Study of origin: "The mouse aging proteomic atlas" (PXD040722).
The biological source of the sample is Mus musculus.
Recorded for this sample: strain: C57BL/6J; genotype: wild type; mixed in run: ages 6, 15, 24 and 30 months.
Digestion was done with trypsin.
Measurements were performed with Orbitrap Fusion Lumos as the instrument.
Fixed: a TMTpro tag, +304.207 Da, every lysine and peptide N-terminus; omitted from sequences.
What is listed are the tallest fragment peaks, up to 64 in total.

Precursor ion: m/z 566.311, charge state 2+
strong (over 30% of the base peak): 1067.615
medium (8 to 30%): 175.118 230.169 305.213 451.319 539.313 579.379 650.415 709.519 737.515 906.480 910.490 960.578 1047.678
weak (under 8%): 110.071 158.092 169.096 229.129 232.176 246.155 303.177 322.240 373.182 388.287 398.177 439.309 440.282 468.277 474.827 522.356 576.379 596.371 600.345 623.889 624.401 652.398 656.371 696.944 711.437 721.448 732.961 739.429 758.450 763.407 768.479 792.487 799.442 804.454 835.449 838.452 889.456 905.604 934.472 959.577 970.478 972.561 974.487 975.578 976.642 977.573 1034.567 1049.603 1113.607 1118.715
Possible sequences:
#1 YAISM[Oxidation]AR (90%)
PTMs: oxidation on M5
Intensity explained: 17%
Cleavages seen: 6 of 6
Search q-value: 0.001
From protein: Plastin-2 (Lcp1, Q61233)
Neutral mass: 1130.607 Da
Residues whose order the peaks leave open: none
Peaks accounted for: 158.092 [y1-NH3], 175.118 [y1], 229.129 [y2-NH3], 246.155 [y2], 305.213 [intact tag], 440.282 [a1], 468.277 [b1], 539.313 [b2], 600.345 [y6-CH4SO], 624.401 [a3], 652.398 [b3], 711.437 [a4], 739.429 [b4]